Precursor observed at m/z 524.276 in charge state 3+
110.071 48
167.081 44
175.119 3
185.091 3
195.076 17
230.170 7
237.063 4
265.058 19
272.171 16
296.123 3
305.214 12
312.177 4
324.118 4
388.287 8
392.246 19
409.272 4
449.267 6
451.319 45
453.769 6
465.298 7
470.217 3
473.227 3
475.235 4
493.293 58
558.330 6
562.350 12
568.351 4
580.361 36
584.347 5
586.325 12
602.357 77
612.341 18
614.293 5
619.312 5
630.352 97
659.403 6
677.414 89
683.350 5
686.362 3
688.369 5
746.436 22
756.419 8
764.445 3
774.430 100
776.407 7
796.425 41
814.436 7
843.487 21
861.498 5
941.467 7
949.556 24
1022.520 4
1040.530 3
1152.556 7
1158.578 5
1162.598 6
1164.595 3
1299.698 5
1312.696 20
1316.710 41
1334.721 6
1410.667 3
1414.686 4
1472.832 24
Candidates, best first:
* [TMTpro]-STHPS[Phospho]PEK[TMTpro] [0.99]
Intensity explained: 58%
Cleavages seen: 6 of 7
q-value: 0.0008
Protein: C-Jun-amino-terminal kinase-interacting protein 3 (Mapk8ip3, E9PSK7)
Protein positions: 736-743
Ions assigned:
imm(H)	110.071
internal-PS[Phospho]-28	237.063
internal-PS[Phospho]	265.058
whole tag	305.214
b1	392.246
y1	451.319
a2	465.298
b2	493.293
y2-18	562.350
y2	580.361
a3	602.357
b3-18	612.341
b3	630.352
y3-18	659.403
y3	677.414
y4-98	746.436
b5-98	796.425
y5-98	843.487
y5	941.467
b7-98	1022.520

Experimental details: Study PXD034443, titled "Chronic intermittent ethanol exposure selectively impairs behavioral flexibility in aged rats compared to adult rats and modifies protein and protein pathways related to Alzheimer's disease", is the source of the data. Species sampled: Rattus norvegicus. The sample: material: hippocampus; time: aged (70 weeks old at start); extract: phosphopeptide enrichment; tmt mix: ethanol gavage and water gavage rats; fraction: 5. The sample was digested using trypsin. Instrument of acquisition: Q Exactive HF.